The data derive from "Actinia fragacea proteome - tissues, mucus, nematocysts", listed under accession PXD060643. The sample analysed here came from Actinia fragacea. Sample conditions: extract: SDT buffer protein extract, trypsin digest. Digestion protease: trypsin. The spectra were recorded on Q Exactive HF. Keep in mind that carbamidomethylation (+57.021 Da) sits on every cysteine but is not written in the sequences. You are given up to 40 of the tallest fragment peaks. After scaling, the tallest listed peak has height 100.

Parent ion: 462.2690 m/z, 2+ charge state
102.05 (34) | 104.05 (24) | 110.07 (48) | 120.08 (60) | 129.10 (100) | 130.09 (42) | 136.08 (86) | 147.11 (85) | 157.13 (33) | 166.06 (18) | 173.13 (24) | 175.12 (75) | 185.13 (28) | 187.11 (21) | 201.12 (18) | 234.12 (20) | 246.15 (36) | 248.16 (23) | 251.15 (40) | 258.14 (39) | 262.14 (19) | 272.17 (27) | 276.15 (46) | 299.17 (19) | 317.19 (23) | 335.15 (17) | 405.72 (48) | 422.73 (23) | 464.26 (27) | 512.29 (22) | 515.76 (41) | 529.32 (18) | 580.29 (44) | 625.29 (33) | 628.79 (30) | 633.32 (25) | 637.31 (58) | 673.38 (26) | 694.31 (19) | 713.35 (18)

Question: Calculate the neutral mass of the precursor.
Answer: (m/z − 1.00728) × 2 = 922.523 Da.

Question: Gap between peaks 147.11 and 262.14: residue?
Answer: Observed 115.03, residue mass 115.03, matched to aspartate (D).

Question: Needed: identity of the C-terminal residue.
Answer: K = lysine.

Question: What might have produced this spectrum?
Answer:
* LHNALLDK (confident)

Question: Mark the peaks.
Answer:
110.07: immonium H
129.10: y1-18
130.09: y1-17
147.11: y1
251.15: b2
262.14: y2
299.17: internal-NAL
405.72: y7^2
673.38: y6

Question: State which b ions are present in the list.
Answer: b2.

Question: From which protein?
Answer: Calbindin-32-like (LOC116306419, A0A6P8J2N5, Actinia tenebrosa), residues 162 to 169.

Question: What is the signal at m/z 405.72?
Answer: Peak at m/z 405.72, assigned y7^2: the last 7 residues (HNALLDK), charge 2+.

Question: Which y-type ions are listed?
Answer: y1, y2, y6 and y7.